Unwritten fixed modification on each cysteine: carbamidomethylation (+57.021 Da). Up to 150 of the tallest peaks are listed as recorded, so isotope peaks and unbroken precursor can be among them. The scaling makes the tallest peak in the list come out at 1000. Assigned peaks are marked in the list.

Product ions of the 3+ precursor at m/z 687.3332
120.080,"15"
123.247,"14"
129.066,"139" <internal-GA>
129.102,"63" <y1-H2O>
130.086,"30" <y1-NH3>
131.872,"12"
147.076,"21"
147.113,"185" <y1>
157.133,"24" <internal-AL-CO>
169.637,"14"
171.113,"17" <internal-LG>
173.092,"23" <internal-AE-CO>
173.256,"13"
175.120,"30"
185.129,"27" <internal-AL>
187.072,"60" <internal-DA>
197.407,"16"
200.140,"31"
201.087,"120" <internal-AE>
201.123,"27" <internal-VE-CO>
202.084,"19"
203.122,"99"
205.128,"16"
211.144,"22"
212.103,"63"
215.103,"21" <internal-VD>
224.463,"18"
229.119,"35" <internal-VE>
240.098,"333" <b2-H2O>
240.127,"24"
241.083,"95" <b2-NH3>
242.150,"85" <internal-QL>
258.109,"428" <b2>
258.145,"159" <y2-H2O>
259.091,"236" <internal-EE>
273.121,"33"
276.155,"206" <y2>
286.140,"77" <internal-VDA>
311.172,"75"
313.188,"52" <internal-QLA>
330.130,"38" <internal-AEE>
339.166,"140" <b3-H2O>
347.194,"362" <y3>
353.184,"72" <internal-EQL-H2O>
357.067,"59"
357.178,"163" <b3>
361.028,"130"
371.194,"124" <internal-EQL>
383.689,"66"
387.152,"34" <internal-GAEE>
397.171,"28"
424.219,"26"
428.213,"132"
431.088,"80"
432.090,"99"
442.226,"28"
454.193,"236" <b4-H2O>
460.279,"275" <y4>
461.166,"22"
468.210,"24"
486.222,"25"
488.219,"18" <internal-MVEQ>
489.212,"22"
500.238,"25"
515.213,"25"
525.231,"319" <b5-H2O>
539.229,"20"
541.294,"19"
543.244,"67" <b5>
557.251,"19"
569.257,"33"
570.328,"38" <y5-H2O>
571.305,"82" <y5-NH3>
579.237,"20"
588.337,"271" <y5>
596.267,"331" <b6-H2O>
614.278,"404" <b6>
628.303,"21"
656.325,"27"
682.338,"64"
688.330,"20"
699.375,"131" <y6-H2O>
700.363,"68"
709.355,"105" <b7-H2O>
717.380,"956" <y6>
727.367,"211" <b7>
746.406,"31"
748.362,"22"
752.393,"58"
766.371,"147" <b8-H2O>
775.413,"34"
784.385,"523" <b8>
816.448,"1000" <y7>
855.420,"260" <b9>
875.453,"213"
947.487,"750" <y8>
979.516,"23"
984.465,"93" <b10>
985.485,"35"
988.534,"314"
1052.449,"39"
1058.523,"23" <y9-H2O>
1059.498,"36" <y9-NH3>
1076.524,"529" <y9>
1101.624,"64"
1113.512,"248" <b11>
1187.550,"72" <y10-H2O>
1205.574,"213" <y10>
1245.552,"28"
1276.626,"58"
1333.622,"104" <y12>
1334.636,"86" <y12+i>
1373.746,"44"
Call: EQVDAALGAEEMVEQLAEK
Chance of being right: 99%
Alternatives: none
Modifications: none; Calculated monoisotopic mass: 2058.9780 Da; Cleavages seen: 16 of 18; Neutral mass: 2058.978 Da; Residues whose order the peaks leave open: E1-Q2, D4-A5

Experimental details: Species in the dataset: Spodoptera frugiperda and Trichoplusia ni. Conditions of this sample: strain: High Five; material: cells; extract: tryptic peptides, high pH reversed-phase prefractionated; method: MaxQuant Andromeda peak list, HCD FTMS. The enzyme used for digestion was trypsin. These are deconvoluted peaks, so an ion of higher charge, the precursor included, can appear at its 1+ m/z.